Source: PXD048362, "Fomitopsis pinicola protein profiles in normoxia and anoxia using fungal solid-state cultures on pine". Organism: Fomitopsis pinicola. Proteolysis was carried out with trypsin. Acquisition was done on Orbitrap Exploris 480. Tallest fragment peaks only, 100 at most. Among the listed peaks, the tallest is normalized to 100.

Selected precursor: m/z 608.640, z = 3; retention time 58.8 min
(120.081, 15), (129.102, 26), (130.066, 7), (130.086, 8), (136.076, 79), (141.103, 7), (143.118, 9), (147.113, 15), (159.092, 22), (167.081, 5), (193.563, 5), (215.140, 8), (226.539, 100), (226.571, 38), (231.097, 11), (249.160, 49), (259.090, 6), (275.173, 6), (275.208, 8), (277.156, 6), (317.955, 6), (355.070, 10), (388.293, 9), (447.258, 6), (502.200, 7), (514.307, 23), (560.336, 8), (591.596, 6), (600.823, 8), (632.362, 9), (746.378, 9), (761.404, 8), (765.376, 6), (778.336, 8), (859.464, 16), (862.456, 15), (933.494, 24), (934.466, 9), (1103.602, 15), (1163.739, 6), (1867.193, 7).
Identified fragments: 129.102 -> y1-H2O, 130.086 -> y1-NH3, 136.076 -> imm. Y, 147.113 -> y1, 159.092 -> imm. W, 231.097 -> int TE, 249.160 -> a2, 275.208 -> y2, 277.156 -> b2, 388.293 -> y3, 632.362 -> y5, 761.404 -> y6, 765.376 -> y13-H2O^2, 778.336 -> b6, 862.456 -> y7, 933.494 -> y8, 1103.602 -> y10
Call: YIEEWGLATEEDIKK 0.99
PTMs: none
Matched intensity: 49%
Protein: Pyruvate dehydrogenase E1 component subunit alpha (FOMPIDRAFT_1032244, S8E0E0)
Neutral mass: 1822.898 Da
Order not shown by the fragments: Y1-I2, E3-W5, E11-D12